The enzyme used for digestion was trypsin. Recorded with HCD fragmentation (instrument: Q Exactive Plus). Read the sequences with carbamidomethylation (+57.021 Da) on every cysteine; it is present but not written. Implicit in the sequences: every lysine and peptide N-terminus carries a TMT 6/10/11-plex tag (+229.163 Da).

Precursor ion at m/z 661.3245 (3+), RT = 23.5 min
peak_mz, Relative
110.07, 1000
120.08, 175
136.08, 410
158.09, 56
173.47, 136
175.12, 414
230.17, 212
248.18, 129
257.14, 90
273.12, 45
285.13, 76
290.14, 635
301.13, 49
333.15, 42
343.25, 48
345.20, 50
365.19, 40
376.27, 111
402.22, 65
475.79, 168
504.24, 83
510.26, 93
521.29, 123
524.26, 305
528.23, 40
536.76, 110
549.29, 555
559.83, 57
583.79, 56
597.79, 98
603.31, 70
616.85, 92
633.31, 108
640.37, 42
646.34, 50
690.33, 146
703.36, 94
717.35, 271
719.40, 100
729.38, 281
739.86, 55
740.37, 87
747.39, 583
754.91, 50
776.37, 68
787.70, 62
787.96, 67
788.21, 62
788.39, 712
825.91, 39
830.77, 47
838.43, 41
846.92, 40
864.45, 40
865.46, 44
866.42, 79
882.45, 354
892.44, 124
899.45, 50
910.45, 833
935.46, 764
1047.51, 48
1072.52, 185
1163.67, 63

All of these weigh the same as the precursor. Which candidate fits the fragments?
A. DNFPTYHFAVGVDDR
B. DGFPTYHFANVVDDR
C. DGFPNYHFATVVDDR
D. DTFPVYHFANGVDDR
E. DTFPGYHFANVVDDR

Best fit: B

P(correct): 99%
Explained peaks:
  110.07 imm(H)
  120.08 imm(F)
  136.08 imm(Y)
  158.09 y1-NH3
  175.12 y1
  230.17 intact tag
  257.14 int(HF-CO)
  273.12 y2-NH3
  285.13 int(HF)
  290.14 y2
  301.13 int(YH)
  333.15 int(FAN)
  345.20 b1
  402.22 b2
  504.24 y4
  521.29 a3
  524.26 b7 2+
  536.76 y9 2+
  549.29 b3
  597.79 b8 2+
  603.31 y5
  633.31 b9 2+
  646.34 b4
  690.33 b10 2+
  717.35 y6
  719.40 a5
  729.38 b5-H2O
  739.86 b11 2+
  740.37 b11 2+ M+1
  747.39 b5
  788.39 y7
  846.92 b13 2+
  882.45 a6
  892.44 b6-H2O
  910.45 b6
  935.46 y8
  1047.51 b7
  1072.52 y9